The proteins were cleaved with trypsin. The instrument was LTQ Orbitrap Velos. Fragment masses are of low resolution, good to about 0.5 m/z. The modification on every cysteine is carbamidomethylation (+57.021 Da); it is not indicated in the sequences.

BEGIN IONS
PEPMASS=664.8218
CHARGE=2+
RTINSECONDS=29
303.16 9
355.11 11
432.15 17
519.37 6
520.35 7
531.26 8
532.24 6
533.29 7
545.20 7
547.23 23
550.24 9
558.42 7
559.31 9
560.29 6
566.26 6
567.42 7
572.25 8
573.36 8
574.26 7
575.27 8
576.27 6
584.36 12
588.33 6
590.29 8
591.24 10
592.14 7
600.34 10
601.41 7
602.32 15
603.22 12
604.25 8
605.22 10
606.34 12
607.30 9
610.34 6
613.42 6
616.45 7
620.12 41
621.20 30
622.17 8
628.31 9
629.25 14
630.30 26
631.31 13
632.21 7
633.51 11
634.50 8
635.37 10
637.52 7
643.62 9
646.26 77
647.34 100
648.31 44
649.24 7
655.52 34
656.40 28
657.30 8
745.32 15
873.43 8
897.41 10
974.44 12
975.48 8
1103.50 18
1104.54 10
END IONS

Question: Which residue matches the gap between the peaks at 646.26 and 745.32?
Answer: The gap is 99.06, which matches valine (V), residue mass 99.07.

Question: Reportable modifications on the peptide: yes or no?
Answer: Negative.

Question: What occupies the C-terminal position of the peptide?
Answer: Arginine [R].

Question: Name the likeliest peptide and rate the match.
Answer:
* PQETQVVDEQR (99%)

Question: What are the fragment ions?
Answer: 303.16 y2, 355.11 b3, 432.15 y3, 547.23 y4, 566.26 b5-H2O, 584.36 b5, 616.45 y10++, 628.31 y5-H2O, 629.25 y5-NH3, 646.26 y5, 655.52 precursor-H2O++, 745.32 y6, 873.43 y7, 897.41 b8, 974.44 y8, 975.48 y8 isotope, 1103.50 y9, 1104.54 y9 isotope

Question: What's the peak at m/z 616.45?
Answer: At m/z 616.45: y10++, corresponding to the last 10 residues (QETQVVDEQR), charge 2+.